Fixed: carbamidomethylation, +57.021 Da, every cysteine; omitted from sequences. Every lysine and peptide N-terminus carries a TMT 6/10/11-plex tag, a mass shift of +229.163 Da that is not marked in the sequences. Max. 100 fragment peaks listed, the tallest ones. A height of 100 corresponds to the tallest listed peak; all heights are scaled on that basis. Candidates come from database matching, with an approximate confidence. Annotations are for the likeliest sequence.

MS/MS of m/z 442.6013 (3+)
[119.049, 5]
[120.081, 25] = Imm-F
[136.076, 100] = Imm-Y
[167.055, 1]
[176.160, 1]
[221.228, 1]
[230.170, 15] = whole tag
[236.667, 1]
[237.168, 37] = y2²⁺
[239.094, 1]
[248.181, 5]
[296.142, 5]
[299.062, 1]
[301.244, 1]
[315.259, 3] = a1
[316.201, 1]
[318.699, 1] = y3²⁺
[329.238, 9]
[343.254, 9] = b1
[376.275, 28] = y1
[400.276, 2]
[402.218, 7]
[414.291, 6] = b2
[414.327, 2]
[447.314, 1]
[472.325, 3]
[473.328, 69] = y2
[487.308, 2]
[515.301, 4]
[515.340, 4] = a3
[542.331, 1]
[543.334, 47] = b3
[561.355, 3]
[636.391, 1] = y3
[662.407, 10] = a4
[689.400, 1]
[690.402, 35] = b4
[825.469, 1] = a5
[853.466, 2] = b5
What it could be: {"LAEFYPK": "99%"}
Mods: only the fixed ones; Formula: C59[13C]8H102N10[15N]2O15; Intensity explained: 87%; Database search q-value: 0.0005; Measured neutral mass: 1324.782 Da; Order not shown by the fragments: none

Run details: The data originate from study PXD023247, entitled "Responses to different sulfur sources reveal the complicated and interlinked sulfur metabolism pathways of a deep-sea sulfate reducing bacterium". This sample is of Oceanidesulfovibrio marinus origin. Experimental condition: run type: fraction series; strain: CS1; material: cells. Digestion enzyme: trypsin. Instrument: Q Exactive Plus (fragmentation by HCD).